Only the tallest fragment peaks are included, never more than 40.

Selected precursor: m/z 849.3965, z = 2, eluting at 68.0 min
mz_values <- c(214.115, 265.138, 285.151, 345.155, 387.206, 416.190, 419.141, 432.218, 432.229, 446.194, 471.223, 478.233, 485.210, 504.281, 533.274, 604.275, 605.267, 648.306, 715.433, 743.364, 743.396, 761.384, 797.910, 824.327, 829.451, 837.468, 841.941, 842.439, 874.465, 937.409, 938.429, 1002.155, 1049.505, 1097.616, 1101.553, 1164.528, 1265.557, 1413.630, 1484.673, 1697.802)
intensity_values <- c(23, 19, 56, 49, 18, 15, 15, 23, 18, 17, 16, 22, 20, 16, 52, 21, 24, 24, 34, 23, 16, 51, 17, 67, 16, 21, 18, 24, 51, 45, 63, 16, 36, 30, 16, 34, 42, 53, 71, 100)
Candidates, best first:
#1 NVAFTDILSDGSSEN(deam)K (prob. 65%)
Precursor neutral mass: 1696.778 Da
Peak assignments: 1484.673 (y14), 824.327 (y8), 285.151 (b3), 1413.630 (y13), 533.274 (b5), 761.384 (b7), 874.465 (b8), 937.409 (y9), 648.306 (b6), 214.115 (b2), 743.364 (b7-H2O), 432.229 (b4), 419.141 (int(SSEN(deam)))

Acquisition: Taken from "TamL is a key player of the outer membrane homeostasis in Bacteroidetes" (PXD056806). Origin (species): Flavobacterium johnsoniae. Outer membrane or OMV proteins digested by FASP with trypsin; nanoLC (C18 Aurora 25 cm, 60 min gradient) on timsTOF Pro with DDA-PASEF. Conditions of this sample: medium: CYE medium. Proteins were cut into peptides with trypsin. Mass spectrometer: timsTOF Pro.